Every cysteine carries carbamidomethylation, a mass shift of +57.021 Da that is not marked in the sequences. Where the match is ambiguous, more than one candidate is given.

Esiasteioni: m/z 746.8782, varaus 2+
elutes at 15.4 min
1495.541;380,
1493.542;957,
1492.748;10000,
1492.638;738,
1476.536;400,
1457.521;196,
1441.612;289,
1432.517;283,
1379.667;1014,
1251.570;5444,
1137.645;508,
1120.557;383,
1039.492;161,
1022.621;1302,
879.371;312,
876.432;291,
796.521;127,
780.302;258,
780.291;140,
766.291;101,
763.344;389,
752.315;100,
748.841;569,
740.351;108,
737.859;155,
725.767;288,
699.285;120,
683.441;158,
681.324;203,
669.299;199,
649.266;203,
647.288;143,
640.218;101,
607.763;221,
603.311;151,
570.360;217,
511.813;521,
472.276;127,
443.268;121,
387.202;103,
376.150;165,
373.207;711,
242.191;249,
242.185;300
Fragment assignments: 242.185: b2 | 373.207: y3 | 376.150: int PDY | 472.276: y4 | 603.311: y5 | 649.266: int PDYIC | 681.324: y11-H2O^2 | 763.344: y6 | 780.302: int PDYICM | 876.432: y7 | 1039.492: y8 | 1120.557: b9 | 1251.570: y10 | 1379.667: y11 | 1492.748: prec
Peptide matches:
#1 LKPDYICMVPEK - 0.99
Precursor error: -3.2 ppm; Explained intensity: 68%; Backbone bonds with an ion: 8 of 11; Protein match: Pyridoxine 5'-phosphate synthase (pdxJ, B2URE7); Location: 90-101; Observed mass: 1491.742 Da; Residues the ladder does not order: P3-D4, P10-K12

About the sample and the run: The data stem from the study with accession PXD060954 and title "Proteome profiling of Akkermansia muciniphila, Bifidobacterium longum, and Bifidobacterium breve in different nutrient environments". The biological source of the sample is Akkermansia muciniphila ATCC BAA-835. Conditions of this sample: strain: ATCC BAA-835; treatment: monoculture; medium: BHI base medium; material: cell pellet; time: 24 h. Proteolysis was carried out with trypsin. Instrument | timsTOF Pro.